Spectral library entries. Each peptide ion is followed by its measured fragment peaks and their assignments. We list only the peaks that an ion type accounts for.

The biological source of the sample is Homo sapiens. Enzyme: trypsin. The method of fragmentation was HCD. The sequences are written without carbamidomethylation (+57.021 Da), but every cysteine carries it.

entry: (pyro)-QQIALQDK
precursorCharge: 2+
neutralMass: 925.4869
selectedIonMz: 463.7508
mz: [129.103, 130.086, 147.113, 185.128, 212.103, 240.098, 244.093, 262.140, 325.186, 353.182, 372.189, 373.171, 390.199, 424.220, 428.213, 503.283, 574.320, 687.402]
abundance: [10, 8, 15, 9, 15, 58, 13, 31, 23, 48, 27, 35, 27, 20, 8, 55, 100, 35]
ann: ["y1-H2O", "y1-NH3", "y1", "internal-IA", "a2", "b2", "internal-QD", "y2", "a3", "b3", "y3-H2O", "y3-NH3", "y3", "b4", "internal-ALQD", "y4", "y5", "y6"]
Match probability: 0.99